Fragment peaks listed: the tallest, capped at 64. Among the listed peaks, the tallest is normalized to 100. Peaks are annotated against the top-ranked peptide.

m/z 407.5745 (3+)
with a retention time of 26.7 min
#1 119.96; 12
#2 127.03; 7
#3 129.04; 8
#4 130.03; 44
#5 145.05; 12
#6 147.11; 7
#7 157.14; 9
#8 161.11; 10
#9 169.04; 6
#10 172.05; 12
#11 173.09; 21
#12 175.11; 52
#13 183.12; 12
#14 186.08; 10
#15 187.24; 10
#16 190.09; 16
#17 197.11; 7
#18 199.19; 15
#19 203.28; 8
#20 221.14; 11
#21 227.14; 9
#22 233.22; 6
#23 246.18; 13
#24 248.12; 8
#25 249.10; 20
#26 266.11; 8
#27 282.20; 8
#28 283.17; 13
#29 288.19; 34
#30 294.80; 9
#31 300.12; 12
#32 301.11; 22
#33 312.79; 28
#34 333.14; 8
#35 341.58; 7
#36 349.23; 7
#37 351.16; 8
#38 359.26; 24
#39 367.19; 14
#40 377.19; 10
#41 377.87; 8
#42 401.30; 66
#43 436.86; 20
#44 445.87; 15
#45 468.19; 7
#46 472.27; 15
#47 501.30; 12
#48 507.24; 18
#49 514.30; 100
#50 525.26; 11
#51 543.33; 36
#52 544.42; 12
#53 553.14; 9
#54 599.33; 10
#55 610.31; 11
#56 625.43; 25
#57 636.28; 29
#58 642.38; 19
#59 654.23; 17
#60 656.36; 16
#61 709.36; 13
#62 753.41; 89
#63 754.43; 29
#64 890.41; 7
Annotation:
175.11	y1+
246.18	y2+
359.26	y3+
472.27	y4+
543.33	y5+
656.36	y6+
753.41	y7+
377.19	y7++
890.41	y8+
445.87	y8++
468.19	b4+
283.17	b5++
544.42	y5+ 13C
754.43	y7+ 13C
Call: TTQHPLALLAR
Reliability: 99%
Modified residues: none
Molecular formula: C54H93N17O15
Monoisotopic mass: 1219.7037 Da
Backbone bonds with an ion: 8 of 10
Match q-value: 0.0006
Source protein: Serine/threonine-protein kinase TAO2 (TAOK2, Q9UL54)
Location: 1139-1149
Residues the ladder does not order: T1-Q3

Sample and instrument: The study's record names Homo sapiens and Human coronavirus OC43. Sample conditions: strain: HEK293; material: cells. enzyme=trypsin. Mass spectrometer: Orbitrap Fusion Lumos. Fragmentation method: HCD. Low-resolution MS/MS; allow 0.5 m/z on fragment masses.